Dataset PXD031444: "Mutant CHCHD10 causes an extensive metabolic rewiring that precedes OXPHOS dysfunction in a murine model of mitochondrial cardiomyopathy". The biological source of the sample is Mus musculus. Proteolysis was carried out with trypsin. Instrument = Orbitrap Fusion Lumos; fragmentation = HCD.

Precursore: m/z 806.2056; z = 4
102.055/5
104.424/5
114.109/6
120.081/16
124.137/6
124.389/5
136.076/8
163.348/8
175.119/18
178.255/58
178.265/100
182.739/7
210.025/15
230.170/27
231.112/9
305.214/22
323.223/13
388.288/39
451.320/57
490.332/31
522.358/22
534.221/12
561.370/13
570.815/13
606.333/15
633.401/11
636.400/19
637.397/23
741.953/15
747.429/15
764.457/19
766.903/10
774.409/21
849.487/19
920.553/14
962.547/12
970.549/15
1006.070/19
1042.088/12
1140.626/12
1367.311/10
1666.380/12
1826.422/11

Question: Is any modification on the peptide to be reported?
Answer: Yes, this peptide has a TMTpro tag on K2, a TMTpro tag on K15 and a TMTpro tag on K22.

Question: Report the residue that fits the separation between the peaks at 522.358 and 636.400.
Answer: The interval measures 114.042 and matches asparagine (N), residue mass 114.043.

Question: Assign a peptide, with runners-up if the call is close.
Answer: GK[TMTpro]FTTSDVAAIETDK[TMTpro]EGVQNAK[TMTpro]
Conf.: almost certain, 99%
Other possibilities: none close

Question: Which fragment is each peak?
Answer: {"y1+": 451.32, "y2+": 522.36, "y3+": 636.40, "y4+": 764.46, "y6+": 920.55, "y10++": 849.49, "y12++": 970.55, "y13++": 1006.07, "b2+": 490.33, "b3+": 637.40, "b8+": 1140.63, "b8++": 570.82, "b9++": 606.33, "y4-NH3+": 747.43, "imm(E)": 102.06, "imm(F)": 120.08, "intact tag": 305.21}